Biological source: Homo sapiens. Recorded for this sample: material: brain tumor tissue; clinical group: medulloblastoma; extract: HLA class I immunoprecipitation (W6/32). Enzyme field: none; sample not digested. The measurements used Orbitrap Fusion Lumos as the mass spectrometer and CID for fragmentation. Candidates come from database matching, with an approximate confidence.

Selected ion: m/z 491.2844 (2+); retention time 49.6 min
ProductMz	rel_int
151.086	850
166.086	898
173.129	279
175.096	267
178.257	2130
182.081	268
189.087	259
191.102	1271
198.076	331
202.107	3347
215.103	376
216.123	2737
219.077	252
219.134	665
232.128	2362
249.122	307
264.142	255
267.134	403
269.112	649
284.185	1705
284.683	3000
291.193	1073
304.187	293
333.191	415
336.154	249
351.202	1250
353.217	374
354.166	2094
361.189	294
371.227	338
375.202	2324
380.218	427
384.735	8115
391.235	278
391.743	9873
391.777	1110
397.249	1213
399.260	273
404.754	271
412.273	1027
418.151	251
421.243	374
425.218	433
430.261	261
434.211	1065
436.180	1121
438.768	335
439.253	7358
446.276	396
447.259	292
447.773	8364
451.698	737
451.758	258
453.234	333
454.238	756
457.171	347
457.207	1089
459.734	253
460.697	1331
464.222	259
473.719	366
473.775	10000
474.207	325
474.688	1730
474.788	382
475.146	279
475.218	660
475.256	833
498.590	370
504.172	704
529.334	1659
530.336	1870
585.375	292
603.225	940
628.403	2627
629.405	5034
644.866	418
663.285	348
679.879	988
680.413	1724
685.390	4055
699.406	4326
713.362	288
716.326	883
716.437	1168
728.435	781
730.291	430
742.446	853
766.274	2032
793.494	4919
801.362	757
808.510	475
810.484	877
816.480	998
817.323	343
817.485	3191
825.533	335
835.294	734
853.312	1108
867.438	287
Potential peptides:
1. KSLTVVSTF: 0.90
Chemical formula: C45H76N10O14 | Monoisotopic mass: 980.5542 Da | Mass error: -0.0 ppm | Backbone bonds with an ion: 5 of 8 | Protein match: Integrin alpha-10 (ITGA10, O75578) | Residues: 1080-1088 | Species: Homo sapiens | Neutral mass: 980.554 Da
Peaks accounted for: 628.403 -> b6, 354.166 -> y3, 529.334 -> b5, 816.480 -> b8, 166.086 -> y1, 267.134 -> y2, 453.234 -> y4, 249.122 -> y2-18, 430.261 -> b4, 336.154 -> y3-18